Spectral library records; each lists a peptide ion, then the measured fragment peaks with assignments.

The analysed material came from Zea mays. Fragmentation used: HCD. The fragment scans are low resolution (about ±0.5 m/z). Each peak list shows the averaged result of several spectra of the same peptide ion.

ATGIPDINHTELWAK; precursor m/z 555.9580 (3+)
129.4 22
130.2 15
133.6 10
143.1 21
145.1 15 a2
147.1 14 y1
155.1 11 b2-H2O
159.1 28 W immonium
170.1 15
173.1 13 b2
175.1 8
185.1 8
212.1 29 b3-H2O
213.2 22
218.2 15 y2
230.2 6 b3
245.1 6
297.2 7
315.3 16 a4
404.4 9 y3
416.3 11
440.3 6 b5
517.4 6 y4
529.4 14
577.5 7
614.1 9 y10 2+
653.8 17
654.5 6
662.6 100 y11 2+
663.5 15
699.6 7
747.5 15 y13 2+ or y6
800.6 8
807.5 7
884.6 9 y7
920.5 12
998.6 11 y8
1026.7 9
1106.6 6
1323.7 6 y11
Match confidence: confident

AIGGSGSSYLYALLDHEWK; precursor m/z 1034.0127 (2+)
120.2 30
129.3 25
136.2 23 Y immonium
157.1 94 a2
175.2 23
185.1 38 b2
219.1 23
267.2 21
273.0 21
333.2 40 y2
341.2 20
375.1 22
382.1 20
444.2 30 y3-H2O
495.2 24
578.2 24
599.3 80 y4
691.2 22
714.3 63 y5
762.2 20 b9-H2O
798.5 21
827.3 76 y6
828.4 22 y6 isotope
841.2 31 y14 2+
842.4 21
928.5 23
940.4 58 y7
941.8 69 y17 2+
942.5 44
1011.5 96 y8
1012.5 36 y8 isotope
1016.3 28
1024.9 24 precursor-H2O 2+
1025.5 24
1174.5 100 y9
1175.5 45 y9 isotope
1287.7 71 y10
1288.7 29 y10 isotope
1450.7 33 y11
1537.9 36 y12
Match confidence: confident